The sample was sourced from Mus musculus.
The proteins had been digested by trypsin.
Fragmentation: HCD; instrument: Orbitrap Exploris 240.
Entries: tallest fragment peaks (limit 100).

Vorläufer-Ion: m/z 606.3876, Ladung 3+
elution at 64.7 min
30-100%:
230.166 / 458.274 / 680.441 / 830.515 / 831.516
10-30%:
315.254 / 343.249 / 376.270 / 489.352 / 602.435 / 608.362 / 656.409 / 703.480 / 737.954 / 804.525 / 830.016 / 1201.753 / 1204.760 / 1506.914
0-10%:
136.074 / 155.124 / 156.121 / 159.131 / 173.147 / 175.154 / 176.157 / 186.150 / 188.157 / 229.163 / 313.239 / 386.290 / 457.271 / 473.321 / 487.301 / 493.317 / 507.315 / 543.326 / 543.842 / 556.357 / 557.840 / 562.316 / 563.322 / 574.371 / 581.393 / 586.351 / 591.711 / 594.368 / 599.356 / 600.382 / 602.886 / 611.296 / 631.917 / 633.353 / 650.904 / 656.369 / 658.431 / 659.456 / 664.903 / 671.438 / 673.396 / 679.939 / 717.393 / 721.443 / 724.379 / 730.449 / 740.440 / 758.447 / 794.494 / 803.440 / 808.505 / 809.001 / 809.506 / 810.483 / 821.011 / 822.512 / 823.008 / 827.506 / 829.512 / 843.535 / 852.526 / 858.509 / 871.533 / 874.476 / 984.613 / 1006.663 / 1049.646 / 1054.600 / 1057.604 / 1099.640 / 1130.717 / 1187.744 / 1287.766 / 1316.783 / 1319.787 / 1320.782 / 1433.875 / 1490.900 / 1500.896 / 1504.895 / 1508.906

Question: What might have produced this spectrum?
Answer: (tmt)-LDPTK(tmt)TTLLK(tmt)
Confidence in the match: 0.99
Other candidates: none found

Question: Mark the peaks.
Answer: 376.270 [y1 +K(tmt)] | 489.352 [y2 +L] | 602.435 [y3 +L] | 703.480 [y4 +T] | 804.525 [y5 +T] | 581.393 [y6++ +K(tmt)] | 631.917 [y7++ +T] | 680.441 [y8++ +P] | 737.954 [y9++ +D] | 343.249 [b1 +(tmt)-L] | 458.274 [b2 +D] | 656.369 [b4 +PT] | 507.315 [b5++ +K(tmt)] | 557.840 [b6++ +T] | 608.362 [b7++ +T] | 664.903 [b8++ +L] | 721.443 [b9++ +L] | 671.438 [y8-H2O++] | 599.356 [b7-H2O++] | 315.254 [a1] | 600.382 [prec-H2O+++] | 556.357 [int(PTK(tmt))] | 758.447 [int(PTK(tmt)TT)] | 871.533 [int(PTK(tmt)TTL)] | 230.166 [tag ion]